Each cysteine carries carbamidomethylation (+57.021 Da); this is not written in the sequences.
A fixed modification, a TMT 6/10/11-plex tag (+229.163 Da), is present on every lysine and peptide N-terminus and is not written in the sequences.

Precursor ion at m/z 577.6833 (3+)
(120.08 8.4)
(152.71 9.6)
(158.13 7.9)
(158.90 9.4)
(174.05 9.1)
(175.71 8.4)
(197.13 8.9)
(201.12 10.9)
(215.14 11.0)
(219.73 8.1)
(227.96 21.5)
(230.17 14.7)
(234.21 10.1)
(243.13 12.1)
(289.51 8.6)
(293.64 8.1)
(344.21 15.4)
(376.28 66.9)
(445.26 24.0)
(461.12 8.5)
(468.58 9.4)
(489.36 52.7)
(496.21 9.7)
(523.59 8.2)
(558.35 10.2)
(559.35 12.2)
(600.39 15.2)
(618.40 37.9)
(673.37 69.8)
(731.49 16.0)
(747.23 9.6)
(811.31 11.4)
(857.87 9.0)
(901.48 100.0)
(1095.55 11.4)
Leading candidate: NTLDLDVLEIK [very strong, 99%]
Modifications: only the fixed ones | Chemical formula: C72[13C]8H137N15[15N]2O24 | Calculated mass: 1730.0231 Da | Error: +2.8 ppm | Matched intensity: 68% | Bonds covered: 9 of 10 | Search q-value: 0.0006
Assigned peaks:
| m/z | ion |
|---|---|
| 197.13 | internal TL-H2O |
| 215.14 | internal TL |
| 230.17 | cleaved tag |
| 243.13 | internal LE |
| 344.21 | b1 |
| 376.28 | y1 |
| 445.26 | b2 |
| 489.36 | y2 |
| 558.35 | b3 |
| 600.39 | y3-H2O |
| 618.40 | y3 |
| 673.37 | b4 |
| 731.49 | y4 |
| 901.48 | b6 |

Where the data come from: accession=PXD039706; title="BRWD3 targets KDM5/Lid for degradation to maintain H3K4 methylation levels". The specimen is from Drosophila melanogaster. Recorded for this sample: material: embryos; time: 18-24 h after egg laying; extract: anti-HA immunoprecipitation; mixed conditions: BRWD3-HA IP and Oregon-R control IP, 3 replicates each. Proteins were cut into peptides with trypsin. Which instrument and fragmentation? Orbitrap Fusion and HCD.